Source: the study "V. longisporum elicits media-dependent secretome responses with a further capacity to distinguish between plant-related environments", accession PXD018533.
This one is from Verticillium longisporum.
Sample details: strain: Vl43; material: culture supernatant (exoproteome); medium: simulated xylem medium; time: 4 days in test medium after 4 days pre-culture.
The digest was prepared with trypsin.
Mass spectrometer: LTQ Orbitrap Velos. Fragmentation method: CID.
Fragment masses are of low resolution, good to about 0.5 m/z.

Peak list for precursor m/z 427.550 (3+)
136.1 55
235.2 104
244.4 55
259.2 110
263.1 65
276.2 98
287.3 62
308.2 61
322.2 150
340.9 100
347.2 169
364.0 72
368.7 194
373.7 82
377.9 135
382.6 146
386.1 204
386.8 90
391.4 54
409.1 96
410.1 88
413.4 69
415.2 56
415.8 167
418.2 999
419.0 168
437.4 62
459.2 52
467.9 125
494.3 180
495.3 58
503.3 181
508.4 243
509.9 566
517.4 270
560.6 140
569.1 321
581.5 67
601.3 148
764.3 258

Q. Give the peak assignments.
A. 276.2 = y2, 347.2 = y3, 418.2 = y4, 517.4 = y5, 259.2 = y5++, 340.9 = y6++, 601.3 = b5, 764.3 = b6, 382.6 = b6++, 467.9 = b8++, 503.3 = b9++, 373.7 = b6-H2O++, 494.3 = b9-H2O++, 136.1 = Y immonium

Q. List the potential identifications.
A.
* DDKELYVAAEK - confident, 99%

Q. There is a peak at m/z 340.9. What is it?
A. m/z 340.9 is identified as y6++, representing the last 6 residues (YVAAEK), charge 2+.